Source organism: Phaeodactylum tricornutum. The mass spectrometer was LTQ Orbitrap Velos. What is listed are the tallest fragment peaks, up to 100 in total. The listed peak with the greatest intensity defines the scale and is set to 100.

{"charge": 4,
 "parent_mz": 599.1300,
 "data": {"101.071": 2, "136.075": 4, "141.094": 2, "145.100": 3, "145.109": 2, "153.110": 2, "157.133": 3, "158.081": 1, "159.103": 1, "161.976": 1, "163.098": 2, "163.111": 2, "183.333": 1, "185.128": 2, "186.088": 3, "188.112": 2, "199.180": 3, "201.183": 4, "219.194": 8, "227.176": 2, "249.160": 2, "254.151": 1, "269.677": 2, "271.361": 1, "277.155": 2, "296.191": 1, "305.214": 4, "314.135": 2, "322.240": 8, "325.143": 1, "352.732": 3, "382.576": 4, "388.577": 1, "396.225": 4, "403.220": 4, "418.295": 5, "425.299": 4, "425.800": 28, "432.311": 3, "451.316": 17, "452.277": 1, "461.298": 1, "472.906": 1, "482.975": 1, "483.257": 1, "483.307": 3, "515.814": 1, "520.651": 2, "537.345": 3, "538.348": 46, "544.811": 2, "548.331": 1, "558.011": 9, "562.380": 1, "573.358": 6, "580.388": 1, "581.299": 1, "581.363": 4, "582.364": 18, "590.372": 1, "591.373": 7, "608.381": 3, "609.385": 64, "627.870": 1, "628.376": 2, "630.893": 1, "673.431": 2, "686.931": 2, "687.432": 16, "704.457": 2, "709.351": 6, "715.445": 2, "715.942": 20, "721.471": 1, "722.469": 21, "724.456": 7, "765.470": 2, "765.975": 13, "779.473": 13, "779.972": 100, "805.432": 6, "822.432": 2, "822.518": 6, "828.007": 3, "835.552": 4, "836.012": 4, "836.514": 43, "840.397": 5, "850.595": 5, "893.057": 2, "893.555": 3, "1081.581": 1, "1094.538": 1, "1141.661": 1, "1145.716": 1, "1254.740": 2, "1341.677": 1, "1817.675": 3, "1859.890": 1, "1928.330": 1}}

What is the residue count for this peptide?
The peptide has 14 residues.

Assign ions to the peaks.
101.071 is imm(Q); 157.133 is internal-LA-CO; 185.128 is internal-LA; 186.088 is internal-GQ; 199.180 is internal-LL-CO; 227.176 is internal-LL; 269.677 is y2++; 296.191 is y3-H2O++; 305.214 is whole tag; 314.135 is internal-PES; 352.732 is y4-H2O++; 396.225 is internal-PLGQ; 418.295 is b1; 425.800 is b2++; 451.316 is y1; 538.348 is y2; 573.358 is b5-H2O++; 581.299 is internal-PESPLG; 582.364 is b5++; 591.373 is y3-H2O; 609.385 is y3; 630.893 is b6++; 687.432 is b7++; 704.457 is y4-H2O; 715.942 is b8++; 722.469 is y4; 779.972 is b9++; 828.007 is b10-NH3++; 835.552 is y5; 836.514 is b10++; 850.595 is b2; 893.057 is b11++; 893.555 is b11++ 13C; 1145.716 is b5-H2O

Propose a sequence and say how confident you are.
[iTRAQ8plex]-IK[iTRAQ8plex]PESPLGQLLASK[iTRAQ8plex]
Confidence: confident, 99%